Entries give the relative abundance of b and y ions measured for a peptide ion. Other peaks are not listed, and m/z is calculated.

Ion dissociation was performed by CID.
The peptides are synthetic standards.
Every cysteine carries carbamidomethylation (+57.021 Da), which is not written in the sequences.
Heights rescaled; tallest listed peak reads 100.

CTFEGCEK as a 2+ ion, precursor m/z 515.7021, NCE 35
262.086 24 b2
276.155 3 y2
385.163 7 y6^2
409.154 11 b3
435.687 1 y7^2
436.186 4 y3
493.208 55 y4
538.197 10 b4
595.218 1 b5
622.250 37 y5
755.249 2 b6
769.319 100 y6
870.366 6 y7
884.291 4 b7

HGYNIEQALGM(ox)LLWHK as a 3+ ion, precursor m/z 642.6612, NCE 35
195.088 6 b2
284.172 14 y2
293.143 3 b5^2
358.151 31 b3
422.231 25 y6^2
450.742 12 y7^2
457.212 59 b8^2
470.251 48 y3
472.194 23 b4
507.284 23 y8^2
513.754 9 b9^2
542.802 31 y9^2
583.335 36 y4
585.278 55 b5
606.832 25 y10^2
615.782 67 b11^2
671.353 6 y11^2
672.324 20 b12^2
696.419 22 y5
714.321 38 b6
727.895 2 y12^2
728.866 8 b13^2
784.916 11 y13^2
821.906 16 b14^2
842.379 34 b7
843.455 30 y6
866.448 38 y14^2
890.435 44 b15^2
894.959 75 y15^2
900.476 100 y7
913.416 70 b8
1013.560 28 y8
1026.500 19 b9
1083.522 6 b10
1084.597 19 y9
1212.656 5 y10
1230.557 5 b11
1343.641 5 b12
1456.725 3 b13
1642.805 2 b14

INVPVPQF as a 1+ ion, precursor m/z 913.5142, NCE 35
294.145 1 y2
327.203 2 b3
391.198 86 y3
424.255 4 b4
523.324 31 b5
587.319 100 y5
686.387 11 y6
748.435 19 b7
800.430 3 y7

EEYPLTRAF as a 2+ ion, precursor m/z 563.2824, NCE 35
166.086 5 y1
237.123 6 y2
259.092 11 b2
352.708 96 y6^2
393.224 38 y3
422.156 12 b3
434.240 49 y7^2
480.743 10 b8^2
494.272 42 y4
607.356 14 y5
704.409 100 y6
733.340 2 b6
867.472 15 y7
889.441 3 b7
960.479 3 b8

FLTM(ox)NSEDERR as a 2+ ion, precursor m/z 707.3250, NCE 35
331.220 50 y2
460.263 100 y3
575.290 25 y4
954.387 50 b8

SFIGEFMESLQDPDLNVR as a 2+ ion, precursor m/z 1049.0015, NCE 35
388.230 8 y3
405.213 1 b4
501.314 13 y4
534.256 6 b5
535.285 4 y9^2
578.801 6 y10^2
616.341 7 y5
643.323 8 y11^2
681.324 11 b6
708.843 11 y12^2
713.394 61 y6
782.377 8 y13^2
812.365 14 b7
828.421 47 y7
846.898 33 y14^2
875.409 24 y15^2
931.951 8 y16^2
941.407 23 b8
956.480 47 y8
1005.485 100 y17^2
1028.439 29 b9
1069.564 13 y9
1141.523 11 b10
1156.596 26 y10
1269.582 21 b11
1285.638 20 y11
1384.609 26 b12
1416.679 20 y12
1481.662 1 b13
1563.747 6 y13
1596.689 4 b14
1692.790 2 y14
1709.773 9 b15
1823.816 3 b16
1862.895 1 y16
1922.884 6 b17

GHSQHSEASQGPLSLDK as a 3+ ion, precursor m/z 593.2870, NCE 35
195.088 11 b2
262.140 5 y2
274.122 3 b5^2
282.120 2 b3
317.638 7 b6^2
336.700 5 y6^2
365.211 3 y7^2
375.224 7 y3
382.160 20 b7^2
417.678 31 b8^2
429.240 5 y8^2
461.194 31 b9^2
462.256 25 y4
472.756 11 y9^2
508.275 5 y10^2
525.223 46 b10^2
547.237 11 b5
553.734 48 b11^2
575.340 41 y5
602.260 2 b12^2
616.312 5 y12^2
634.269 3 b6
658.803 13 b13^2
672.393 41 y6
684.841 10 y13^2
702.319 10 b14^2
729.414 100 y7
748.871 8 y14^2
758.861 7 b15^2
763.312 7 b7
792.387 61 y15^2
816.374 13 b16^2
834.349 11 b8
857.473 16 y8
921.381 7 b9
944.505 23 y9
1015.542 16 y10
1049.439 3 b10
1106.461 2 b11
1144.584 5 y11
1231.616 3 y12

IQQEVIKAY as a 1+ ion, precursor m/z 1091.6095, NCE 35
370.208 2 b3
381.213 4 y3
494.297 5 y4
499.251 5 b4
593.366 3 y5
598.320 28 b5
711.404 28 b6
722.408 2 y6
839.499 8 b7
850.467 2 y7
910.536 100 b8